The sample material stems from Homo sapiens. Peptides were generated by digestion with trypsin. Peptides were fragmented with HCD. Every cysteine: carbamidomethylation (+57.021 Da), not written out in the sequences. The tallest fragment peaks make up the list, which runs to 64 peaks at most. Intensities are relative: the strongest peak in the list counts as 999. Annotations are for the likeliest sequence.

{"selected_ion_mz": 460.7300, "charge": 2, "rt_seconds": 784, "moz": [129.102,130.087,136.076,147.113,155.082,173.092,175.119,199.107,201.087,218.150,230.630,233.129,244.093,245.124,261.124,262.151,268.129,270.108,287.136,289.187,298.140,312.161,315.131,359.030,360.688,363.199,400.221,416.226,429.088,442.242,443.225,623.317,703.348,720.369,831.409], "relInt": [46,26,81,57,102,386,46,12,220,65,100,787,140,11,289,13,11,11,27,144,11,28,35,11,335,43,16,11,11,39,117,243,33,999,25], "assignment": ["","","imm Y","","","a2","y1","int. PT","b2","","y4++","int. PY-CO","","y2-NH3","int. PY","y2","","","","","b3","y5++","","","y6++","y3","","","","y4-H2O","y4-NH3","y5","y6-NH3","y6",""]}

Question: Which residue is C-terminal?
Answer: R, that is, arginine.

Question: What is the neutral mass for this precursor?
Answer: 919.445 Da, the result of (m/z minus 1.00728) times 2.

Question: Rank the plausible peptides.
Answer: AEPYPTSR - near certain

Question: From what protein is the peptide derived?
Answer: COUP transcription factor 2 (NR2F2, P24468), residues 188 to 195; the same sequence is also encoded elsewhere (other genes: 1).